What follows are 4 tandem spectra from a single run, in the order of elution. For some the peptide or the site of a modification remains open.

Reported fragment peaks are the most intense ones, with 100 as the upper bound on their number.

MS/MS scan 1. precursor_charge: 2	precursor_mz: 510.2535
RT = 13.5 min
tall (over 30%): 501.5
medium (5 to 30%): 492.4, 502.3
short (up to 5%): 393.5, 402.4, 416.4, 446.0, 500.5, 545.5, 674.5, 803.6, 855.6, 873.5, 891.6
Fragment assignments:
* 501.5 = precursor-H2O++
* 446.0 = y(7)++
* 674.5 = y(5)
* 545.5 = y(4)
* 416.4 = y(3)
Plausible peptides:
* ESEEELRK - very high, 99%
Modified residues: none
Elemental formula: C41H70N12O18
Backbone bonds with an ion: 4 of 7
From protein: Cell division protein FtsZ (ftsZ, A0AAE2EJT1)
Stretches of unproven order: S2-E3, L6-K8

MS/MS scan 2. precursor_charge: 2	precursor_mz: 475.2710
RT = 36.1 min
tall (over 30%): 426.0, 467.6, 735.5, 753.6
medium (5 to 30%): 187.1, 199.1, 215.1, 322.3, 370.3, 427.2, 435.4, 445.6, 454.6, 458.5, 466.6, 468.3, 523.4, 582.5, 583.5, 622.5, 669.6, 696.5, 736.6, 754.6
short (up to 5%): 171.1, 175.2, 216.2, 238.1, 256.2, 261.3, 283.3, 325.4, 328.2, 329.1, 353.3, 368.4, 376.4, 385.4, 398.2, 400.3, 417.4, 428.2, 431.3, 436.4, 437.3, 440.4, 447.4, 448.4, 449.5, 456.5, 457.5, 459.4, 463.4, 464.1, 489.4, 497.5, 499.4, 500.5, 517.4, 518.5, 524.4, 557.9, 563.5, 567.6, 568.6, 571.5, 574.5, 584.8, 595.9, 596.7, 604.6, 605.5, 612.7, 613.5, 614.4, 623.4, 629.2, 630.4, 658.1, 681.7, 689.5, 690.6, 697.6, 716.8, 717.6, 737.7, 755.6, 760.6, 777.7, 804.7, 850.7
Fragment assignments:
* 735.5 = y(6)
* 736.6 = y(6) isotope
* 622.5 = y(5)
* 215.1 = b(2)
* 523.4 = y(4)
* 187.1 = a(2)
* 623.4 = y(5) isotope
* 689.5 = b(6)
* 524.4 = y(4) isotope
* 690.6 = b(6) isotope
Plausible peptides:
* TLLVFDNK - low, 40%

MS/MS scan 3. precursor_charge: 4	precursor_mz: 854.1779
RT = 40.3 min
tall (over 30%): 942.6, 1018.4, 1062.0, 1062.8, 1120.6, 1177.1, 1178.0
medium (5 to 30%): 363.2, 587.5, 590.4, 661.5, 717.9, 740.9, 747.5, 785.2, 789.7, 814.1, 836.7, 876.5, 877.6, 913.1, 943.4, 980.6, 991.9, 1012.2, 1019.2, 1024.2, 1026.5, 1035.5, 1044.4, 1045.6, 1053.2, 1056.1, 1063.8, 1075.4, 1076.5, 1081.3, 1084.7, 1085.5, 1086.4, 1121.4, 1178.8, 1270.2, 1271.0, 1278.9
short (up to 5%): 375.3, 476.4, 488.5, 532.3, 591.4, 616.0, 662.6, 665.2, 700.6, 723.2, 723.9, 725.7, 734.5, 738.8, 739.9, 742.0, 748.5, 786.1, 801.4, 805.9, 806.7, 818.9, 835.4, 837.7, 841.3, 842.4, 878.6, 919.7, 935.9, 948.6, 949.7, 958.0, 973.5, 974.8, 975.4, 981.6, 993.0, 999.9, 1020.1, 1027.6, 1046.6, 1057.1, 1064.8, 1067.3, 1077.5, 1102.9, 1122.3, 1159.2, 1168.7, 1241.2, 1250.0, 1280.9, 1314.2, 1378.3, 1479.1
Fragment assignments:
* 1177.1 = b(23)++
* 1062.0 = b(30)+++
* 876.5 = y(8)
* 747.5 = b(22)+++
* 980.6 = b(28)+++
* 789.7 = y(7)
* 661.5 = y(6)
* 590.4 = y(5)
* 991.9 = b(19)++
* 877.6 = y(8) isotope
* 363.2 = y(3)
* 662.6 = y(6) isotope
* 476.4 = y(4)
* 591.4 = y(5) isotope
Plausible peptides:
* LNVKPESVQAYVAGEHGDSSVAIWSQANIMGR - high, 90%
Modified residues: none
Elemental formula: C148H233N43O48S
Backbone bonds with an ion: 10 of 31
From protein: L-lactate dehydrogenase (ldh, P62054)
Stretches of unproven order: L1-S19, S20-A22, G31-R32

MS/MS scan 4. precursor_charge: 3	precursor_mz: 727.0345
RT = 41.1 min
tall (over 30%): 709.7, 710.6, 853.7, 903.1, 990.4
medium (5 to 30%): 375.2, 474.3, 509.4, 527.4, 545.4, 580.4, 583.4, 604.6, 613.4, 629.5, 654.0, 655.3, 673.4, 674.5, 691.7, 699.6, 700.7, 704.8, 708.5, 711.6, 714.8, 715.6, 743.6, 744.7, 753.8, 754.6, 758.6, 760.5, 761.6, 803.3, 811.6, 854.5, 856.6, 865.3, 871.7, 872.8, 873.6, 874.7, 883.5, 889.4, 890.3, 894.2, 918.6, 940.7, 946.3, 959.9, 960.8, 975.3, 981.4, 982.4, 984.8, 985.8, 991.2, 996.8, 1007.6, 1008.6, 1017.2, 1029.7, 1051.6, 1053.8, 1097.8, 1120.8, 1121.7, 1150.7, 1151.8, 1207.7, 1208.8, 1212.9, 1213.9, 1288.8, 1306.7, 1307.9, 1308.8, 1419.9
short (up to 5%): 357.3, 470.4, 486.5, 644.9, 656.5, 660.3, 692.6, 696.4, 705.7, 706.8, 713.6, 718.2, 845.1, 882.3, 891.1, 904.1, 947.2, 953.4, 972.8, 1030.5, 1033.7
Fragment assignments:
* 990.4 = y(19)++
* 853.7 = b(17)++
* 903.1 = b(18)++
* 760.5 = y(7)
* 654.0 = b(13)++
* 474.3 = y(4)
* 375.2 = y(3)
* 890.3 = y(17)++
* 1306.7 = b(13)
* 873.6 = y(8)
* 673.4 = y(6)
* 1307.9 = b(13) isotope
* 894.2 = b(18)-H2O++
* 1207.7 = b(12)
* 1150.7 = b(11)
* 1017.2 = b(20)++
* 761.6 = y(7) isotope
* 1051.6 = b(10)
* 604.6 = b(12)++
* 545.4 = y(5)
* 1029.7 = y(10)
* 1208.8 = b(12) isotope
* 674.5 = y(6) isotope
* 874.7 = y(8) isotope
* 1151.8 = b(11) isotope
* 357.3 = y(3)-H2O
* 1030.5 = y(10) isotope
Plausible peptides:
* TVSLN(+0.98)DAYDAVGVISQAVNNK - high, 85%
Modified residues: deamidation on N5
Elemental formula: C93H151N25O35
Backbone bonds with an ion: 12 of 20
From protein: Cell division protein FtsZ (ftsZ, A0AAE2EJT1)
Stretches of unproven order: T1-V2, S3-L4, N5-A10

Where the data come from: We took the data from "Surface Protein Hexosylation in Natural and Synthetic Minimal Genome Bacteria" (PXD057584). Species in the dataset: Mycoplasmoides genitalium G37 and Mycoplasma mycoides subsp. capri str. GM12. Stationary-phase cells grown in SP4 with maltose, PBS-washed, osmotically lysed, membranes pelleted at 36,000 x g; Rapigest, reduction/alkylation, trypsin/Lys-C digest, C18 cleanup; nanoLC C18 on Orbitrap Velos Pro, top-18 CID DDA. Sample details: strain: JCVI-Syn3A; material: membrane-enriched cell fraction; genotype: synthetic minimal genome; medium: SP4 medium with 3 mg/mL maltose; time: stationary phase; extract: trypsin/Lys-C digest, C18 cleanup. Cleaved with trypsin. Measurements were performed with LTQ Orbitrap Velos Pro as the instrument. MS2 resolution: low (0.5 m/z tolerance).